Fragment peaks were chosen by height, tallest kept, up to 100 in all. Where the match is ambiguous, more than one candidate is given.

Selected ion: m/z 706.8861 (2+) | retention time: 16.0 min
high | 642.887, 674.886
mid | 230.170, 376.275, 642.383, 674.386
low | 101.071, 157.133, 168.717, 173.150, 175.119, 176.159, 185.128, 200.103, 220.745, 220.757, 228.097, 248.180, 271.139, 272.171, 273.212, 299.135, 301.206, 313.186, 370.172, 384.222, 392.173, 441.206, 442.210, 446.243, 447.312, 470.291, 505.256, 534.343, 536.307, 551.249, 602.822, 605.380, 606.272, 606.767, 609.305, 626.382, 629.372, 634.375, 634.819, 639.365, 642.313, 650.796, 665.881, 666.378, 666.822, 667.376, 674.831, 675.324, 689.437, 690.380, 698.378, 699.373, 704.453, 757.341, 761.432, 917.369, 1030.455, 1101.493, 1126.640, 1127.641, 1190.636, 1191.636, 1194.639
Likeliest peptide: [TMT6plex]-AM[Oxidation]NM[Oxidation]VASAK[TMT6plex] (0.90)
Theoretical neutral mass: 1411.7569 Da
Explained intensity: 40%
Backbone bonds with an ion: 6 of 8
From protein: ATP synthase gamma chain (atpG, A0A6P1ZK43)
Protein positions: 23-31
Neutral mass: 1411.758 Da
Residues whose order the peaks leave open: M2-M4
Peak labels: intact tag = 230.17, a1+ = 273.21, b1+ = 301.21, y1+ = 376.28, y2+ = 447.31, y3+ = 534.34, y4+ = 605.38, precursor-CH4SO++ = 674.89, y5+ = 704.45

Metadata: Species: Oceanidesulfovibrio marinus. Enzyme used for proteolysis: trypsin. Mass spectrometer: Q Exactive Plus. Fragmentation method: HCD.